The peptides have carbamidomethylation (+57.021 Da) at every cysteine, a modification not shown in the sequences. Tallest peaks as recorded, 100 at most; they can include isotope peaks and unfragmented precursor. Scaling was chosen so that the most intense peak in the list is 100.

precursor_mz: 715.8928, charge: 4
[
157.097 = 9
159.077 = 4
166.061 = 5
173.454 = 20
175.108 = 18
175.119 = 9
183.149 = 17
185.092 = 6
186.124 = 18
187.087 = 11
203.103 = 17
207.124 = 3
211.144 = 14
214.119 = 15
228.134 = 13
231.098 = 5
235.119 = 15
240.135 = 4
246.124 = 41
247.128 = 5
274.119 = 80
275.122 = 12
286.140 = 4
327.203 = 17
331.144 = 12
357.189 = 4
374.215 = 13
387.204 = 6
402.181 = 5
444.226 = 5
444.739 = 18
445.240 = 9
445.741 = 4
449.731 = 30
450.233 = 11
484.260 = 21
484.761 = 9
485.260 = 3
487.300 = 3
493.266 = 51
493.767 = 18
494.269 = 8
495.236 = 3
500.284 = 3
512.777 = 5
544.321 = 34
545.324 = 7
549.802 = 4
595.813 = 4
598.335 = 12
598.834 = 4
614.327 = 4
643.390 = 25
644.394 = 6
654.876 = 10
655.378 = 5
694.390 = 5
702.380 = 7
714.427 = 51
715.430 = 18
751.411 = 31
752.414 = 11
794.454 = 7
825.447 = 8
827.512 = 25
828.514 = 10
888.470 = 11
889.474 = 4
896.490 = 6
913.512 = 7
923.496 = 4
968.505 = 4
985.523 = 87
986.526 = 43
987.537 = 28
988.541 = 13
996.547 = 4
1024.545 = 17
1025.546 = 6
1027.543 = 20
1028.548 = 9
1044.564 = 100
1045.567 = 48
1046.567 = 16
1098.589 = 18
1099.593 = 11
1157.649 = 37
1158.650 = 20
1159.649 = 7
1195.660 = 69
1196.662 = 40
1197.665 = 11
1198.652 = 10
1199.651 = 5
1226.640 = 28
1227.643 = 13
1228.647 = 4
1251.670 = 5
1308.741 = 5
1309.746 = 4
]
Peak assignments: 175.119 y1+, 694.390 y6+, 751.411 y7+, 888.470 y8+, 444.739 y8++, 985.523 y9+, 493.266 y9++, 1195.660 y11+, 598.335 y11++, 1308.741 y12+, 654.876 y12++, 203.103 b2+, 702.380 b6+, 1027.543 b9+, 1098.589 b10+, 1226.640 b11+, 968.505 y9-NH3+, 484.260 y9-H2O++, 185.092 b2-H2O+, 286.140 b3-H2O+, 175.108 a2+, 1198.652 a11+, 327.203 int(INV), 500.284 int(TEIR), 445.240 y8++ iso1, 445.741 y8++ iso2, 484.761 y9-H2O++ iso1, 485.260 y9-H2O++ iso2, 493.767 y9++ iso1, 494.269 y9++ iso2, 598.834 y11++ iso1, 655.378 y12++ iso1, 752.414 y7+ iso1, 889.474 y8+ iso1, 986.526 y9+ iso1, 987.537 y9+ iso2, 988.541 y9+ iso3, 1028.548 b9+ iso1, 1099.593 b10+ iso1, 1196.662 y11+ iso1, 1197.665 y11+ iso2, 1199.651 a11+ iso1, 1227.643 b11+ iso1, 1228.647 b11+ iso2, 1309.746 y12+ iso1
Possible identities:
* TTTEIRPLDAQINVLPIPHGSALFTR | probable
Modifications: none
Molecular formula: C128H210N36O38
Calculated monoisotopic mass: 2859.5607 Da
Share of listed intensity explained: 46%
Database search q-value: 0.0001
Protein match: Polyribonucleotide nucleotidyltransferase (pnp, Q8RIA1)
Residues: 333-358
Organism: Fusobacterium nucleatum
Measured neutral mass: 2859.542 Da

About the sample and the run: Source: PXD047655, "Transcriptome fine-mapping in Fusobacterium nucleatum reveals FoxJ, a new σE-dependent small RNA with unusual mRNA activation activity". Sample origin: Fusobacterium nucleatum subsp. nucleatum ATCC 23726. Experimental condition: strain: ATCC 23726; material: cells; genome: NZ_CP028109.1. For digestion, trypsin was used. Acquisition details: instrument Orbitrap Fusion, fragmentation HCD.